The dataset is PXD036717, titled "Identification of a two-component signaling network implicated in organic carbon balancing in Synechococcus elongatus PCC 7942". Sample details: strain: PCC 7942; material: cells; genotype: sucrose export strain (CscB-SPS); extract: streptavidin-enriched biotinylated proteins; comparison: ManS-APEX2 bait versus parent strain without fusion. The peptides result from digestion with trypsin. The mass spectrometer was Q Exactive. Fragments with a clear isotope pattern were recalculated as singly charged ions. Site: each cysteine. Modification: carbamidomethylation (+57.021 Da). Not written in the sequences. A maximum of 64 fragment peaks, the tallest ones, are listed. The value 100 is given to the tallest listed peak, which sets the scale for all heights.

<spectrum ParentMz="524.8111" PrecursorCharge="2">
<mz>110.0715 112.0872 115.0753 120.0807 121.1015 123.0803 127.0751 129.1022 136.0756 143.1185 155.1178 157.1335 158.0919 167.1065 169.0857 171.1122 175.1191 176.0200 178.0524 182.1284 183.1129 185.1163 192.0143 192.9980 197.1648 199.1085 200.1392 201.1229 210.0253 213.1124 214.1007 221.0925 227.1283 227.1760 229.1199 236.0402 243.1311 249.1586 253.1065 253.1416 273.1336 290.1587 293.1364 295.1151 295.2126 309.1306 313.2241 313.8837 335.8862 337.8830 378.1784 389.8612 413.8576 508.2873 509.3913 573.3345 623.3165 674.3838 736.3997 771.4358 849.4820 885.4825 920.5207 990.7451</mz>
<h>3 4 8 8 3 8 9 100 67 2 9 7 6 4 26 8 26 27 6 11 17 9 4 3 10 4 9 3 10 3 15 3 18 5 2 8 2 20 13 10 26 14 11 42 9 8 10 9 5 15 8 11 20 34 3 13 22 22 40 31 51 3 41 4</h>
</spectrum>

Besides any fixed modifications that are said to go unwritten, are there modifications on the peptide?
The answer is no.

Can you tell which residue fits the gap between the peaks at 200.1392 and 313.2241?
Delta = 113.0849; match: leucine or isoleucine (L/I) (residue mass 113.0841).

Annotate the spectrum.
175.1191 -> y1, 508.2873 -> y4, 623.3165 -> y5, 736.3997 -> y6, 849.4820 -> y7, 920.5207 -> y8, 200.1392 -> b2, 313.2241 -> b3, 158.0919 -> y1-NH3, 378.1784 -> y3-NH3, 182.1284 -> b2-H2O, 183.1129 -> b2-NH3, 295.2126 -> b3-H2O, 112.0872 -> R-NH3 immonium, 136.0756 -> Y immonium

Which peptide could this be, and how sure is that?
1. KAILDIYGR | confident, 99%

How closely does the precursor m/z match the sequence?
Computed m/z 524.8111, giving 0.0 ppm error.